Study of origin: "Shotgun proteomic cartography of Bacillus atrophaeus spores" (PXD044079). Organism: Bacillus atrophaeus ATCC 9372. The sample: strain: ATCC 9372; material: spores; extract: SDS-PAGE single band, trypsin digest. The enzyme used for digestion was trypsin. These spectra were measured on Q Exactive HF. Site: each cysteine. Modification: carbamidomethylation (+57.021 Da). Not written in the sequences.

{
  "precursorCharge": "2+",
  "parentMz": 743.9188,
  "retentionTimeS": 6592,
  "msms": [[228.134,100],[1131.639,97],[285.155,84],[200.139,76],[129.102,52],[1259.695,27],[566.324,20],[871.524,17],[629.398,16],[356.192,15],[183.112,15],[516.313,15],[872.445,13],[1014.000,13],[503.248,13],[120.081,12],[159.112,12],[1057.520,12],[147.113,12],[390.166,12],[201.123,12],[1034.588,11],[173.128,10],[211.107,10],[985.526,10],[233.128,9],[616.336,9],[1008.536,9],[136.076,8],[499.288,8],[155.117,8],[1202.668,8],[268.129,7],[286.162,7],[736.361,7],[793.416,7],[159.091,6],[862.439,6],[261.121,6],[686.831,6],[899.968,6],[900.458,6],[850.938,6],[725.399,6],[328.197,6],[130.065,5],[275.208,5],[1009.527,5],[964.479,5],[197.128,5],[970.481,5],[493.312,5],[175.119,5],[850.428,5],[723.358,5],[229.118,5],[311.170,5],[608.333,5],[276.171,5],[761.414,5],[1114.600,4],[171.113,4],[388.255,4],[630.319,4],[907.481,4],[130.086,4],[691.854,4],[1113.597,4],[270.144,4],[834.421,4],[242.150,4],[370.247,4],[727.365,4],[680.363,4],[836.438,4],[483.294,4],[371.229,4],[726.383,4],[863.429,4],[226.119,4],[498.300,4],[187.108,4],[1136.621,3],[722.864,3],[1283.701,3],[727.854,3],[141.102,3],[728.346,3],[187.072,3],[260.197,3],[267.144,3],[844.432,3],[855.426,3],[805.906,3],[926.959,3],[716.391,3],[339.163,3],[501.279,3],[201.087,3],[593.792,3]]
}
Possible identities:
* NLGAPYELLQQIK, 0.99
PTMs: none
Chemical formula: C68H111N17O20
Calculated mass: 1485.8191 Da
Precursor mass error: +2.6 ppm
Bond coverage: 10 of 12
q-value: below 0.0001
Taxon: Bacillus atrophaeus
Neutral mass: 1485.823 Da
Identified fragments:
- b2, 228.134
- y9, 1131.639
- b3, 285.155
- a2, 200.139
- y1-H2O, 129.102
- y11, 1259.695
- y9 2+, 566.324
- y7, 871.524
- y5, 629.398
- b4, 356.192
- y4, 516.313
- internal PYEL, 503.248
- y1, 147.113
- internal PYE, 390.166
- y8, 1034.588
- b2-NH3, 211.107
- internal PY-CO, 233.128
- internal PYELL, 616.336
- Imm-Y, 136.076
- y4-NH3, 499.288
- y10, 1202.668
- b3-NH3, 268.129
- internal PY, 261.121
- a4, 328.197
- internal LG, 171.113
- y3, 388.255
- y1-NH3, 130.086
- internal LQ, 242.150
- y3-H2O, 370.247
- internal LLQQ, 483.294
- y3-NH3, 371.229
- internal GAP, 226.119
- y4-H2O, 498.300
- y2, 260.197
- b3-H2O, 267.144
- b4-NH3, 339.163